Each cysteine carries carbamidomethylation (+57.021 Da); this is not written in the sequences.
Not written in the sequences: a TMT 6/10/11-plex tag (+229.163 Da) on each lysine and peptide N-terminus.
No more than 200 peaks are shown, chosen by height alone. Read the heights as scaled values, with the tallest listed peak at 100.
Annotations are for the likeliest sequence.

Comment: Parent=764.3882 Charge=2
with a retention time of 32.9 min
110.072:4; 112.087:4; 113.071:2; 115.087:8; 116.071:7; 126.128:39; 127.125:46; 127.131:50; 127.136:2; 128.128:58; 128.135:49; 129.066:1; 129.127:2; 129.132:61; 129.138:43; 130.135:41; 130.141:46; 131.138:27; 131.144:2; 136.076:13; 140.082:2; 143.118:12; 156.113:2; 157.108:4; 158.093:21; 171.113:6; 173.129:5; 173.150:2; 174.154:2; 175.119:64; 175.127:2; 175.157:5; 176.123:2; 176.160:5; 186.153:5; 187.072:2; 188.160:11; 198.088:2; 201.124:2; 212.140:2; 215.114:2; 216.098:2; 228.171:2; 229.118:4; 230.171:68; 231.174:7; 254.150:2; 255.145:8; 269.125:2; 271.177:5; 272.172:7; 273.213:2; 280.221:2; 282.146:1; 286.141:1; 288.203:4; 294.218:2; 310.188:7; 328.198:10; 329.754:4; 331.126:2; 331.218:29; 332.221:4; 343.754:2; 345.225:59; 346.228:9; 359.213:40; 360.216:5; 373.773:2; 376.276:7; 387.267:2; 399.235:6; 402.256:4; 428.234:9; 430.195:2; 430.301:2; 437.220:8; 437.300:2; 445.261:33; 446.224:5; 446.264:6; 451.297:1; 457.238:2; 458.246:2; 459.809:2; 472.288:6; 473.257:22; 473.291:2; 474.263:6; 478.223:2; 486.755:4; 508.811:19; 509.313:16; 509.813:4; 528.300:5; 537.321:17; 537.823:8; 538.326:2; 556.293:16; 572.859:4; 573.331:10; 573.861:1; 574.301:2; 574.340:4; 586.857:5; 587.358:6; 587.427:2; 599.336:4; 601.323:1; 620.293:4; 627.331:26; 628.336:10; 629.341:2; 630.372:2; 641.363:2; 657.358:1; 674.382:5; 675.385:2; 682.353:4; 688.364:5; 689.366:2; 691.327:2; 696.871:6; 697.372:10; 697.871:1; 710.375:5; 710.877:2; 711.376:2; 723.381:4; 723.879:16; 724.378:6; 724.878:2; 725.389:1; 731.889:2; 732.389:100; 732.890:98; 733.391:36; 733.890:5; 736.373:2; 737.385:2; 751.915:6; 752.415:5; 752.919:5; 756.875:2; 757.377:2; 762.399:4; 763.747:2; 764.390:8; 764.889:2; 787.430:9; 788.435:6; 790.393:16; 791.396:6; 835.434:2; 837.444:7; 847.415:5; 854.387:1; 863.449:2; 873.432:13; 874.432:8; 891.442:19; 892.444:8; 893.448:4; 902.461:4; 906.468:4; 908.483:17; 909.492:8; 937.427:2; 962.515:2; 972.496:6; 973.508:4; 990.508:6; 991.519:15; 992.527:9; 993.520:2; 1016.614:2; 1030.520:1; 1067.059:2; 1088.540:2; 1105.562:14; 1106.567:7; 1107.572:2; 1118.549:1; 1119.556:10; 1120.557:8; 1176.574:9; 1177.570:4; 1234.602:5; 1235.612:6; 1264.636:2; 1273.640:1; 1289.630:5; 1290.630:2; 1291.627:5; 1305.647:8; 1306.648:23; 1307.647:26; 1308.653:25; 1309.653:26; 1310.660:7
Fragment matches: 175.119 -> y1 | 288.203 -> y2 | 345.225 -> y3 | 573.331 -> y5 | 674.382 -> y6 | 837.444 -> y7 | 908.483 -> y8 | 359.213 -> b1 | 473.257 -> b2 | 620.293 -> b3 | 691.327 -> b4 | 854.387 -> b5 | 157.108 -> y1-H2O | 158.093 -> y1-NH3 | 271.177 -> y2-NH3 | 328.198 -> y3-NH3 | 457.238 -> y4-NH3 | 657.358 -> y6-NH3 | 991.519 -> y9-CH4SO | 1105.562 -> y10-CH4SO | 556.293 -> b3-CH4SO | 627.331 -> b4-CH4SO | 790.393 -> b5-CH4SO | 891.442 -> b6-CH4SO | 937.427 -> b6-H2O | 990.508 -> b7-CH4SO | 1119.556 -> b8-CH4SO | 1176.574 -> b9-CH4SO | 331.218 -> a1 | 445.261 -> a2 | 732.389 -> precursor-CH4SO++ | 764.390 -> precursor++ | 286.141 -> int. VEG | 112.087 -> R-NH3 immonium | 136.076 -> Y immonium | 230.171 -> whole tag | 126.128 -> reporter | 127.125 -> reporter | 127.131 -> reporter | 127.136 -> reporter | 128.128 -> reporter | 128.135 -> reporter | 129.127 -> reporter | 129.132 -> reporter | 129.138 -> reporter | 130.135 -> reporter | 130.141 -> reporter | 131.138 -> reporter | 131.144 -> reporter | 176.123 -> y1 isotope | 231.174 -> whole tag isotope | 332.221 -> a1 isotope | 346.228 -> y3 isotope | 360.216 -> b1 isotope | 446.264 -> a2 isotope | 474.263 -> b2 isotope | 628.336 -> b4-CH4SO isotope | 629.341 -> b4-CH4SO 2nd isotope | 675.385 -> y6 isotope | 732.890 -> precursor-CH4SO++ isotope | 733.391 -> precursor-CH4SO++ 2nd isotope | 733.890 -> precursor-CH4SO++ 3rd isotope | 764.889 -> precursor++ isotope | 791.396 -> b5-CH4SO isotope | 892.444 -> b6-CH4SO isotope | 893.448 -> b6-CH4SO 2nd isotope | 909.492 -> y8 isotope | 992.527 -> y9-CH4SO isotope | 1106.567 -> y10-CH4SO isotope | 1107.572 -> y10-CH4SO 2nd isotope | 1120.557 -> b8-CH4SO isotope | 1177.570 -> b9-CH4SO isotope
Potential peptides:
#1 ENM(ox)AYTVEGIR	99%
Monoisotopic mass: 1526.7602 Da | Share of listed intensity explained: 69% | Bond coverage: 9 of 10 | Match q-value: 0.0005 | Order not shown by the fragments: V7-E8

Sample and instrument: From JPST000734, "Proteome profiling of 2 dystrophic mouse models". The analysed material came from Mus musculus. Recorded for this sample: strain: C57BL/6 background; material: tibialis anterior muscle; health: mixed: healthy and Duchenne muscular dystrophy models; multiplexed genotypes: wild type, mdx, mdx52 (3 mice each); fraction: IEF fraction 49. Protein digestion was performed with trypsin. These are HCD spectra acquired on Q Exactive.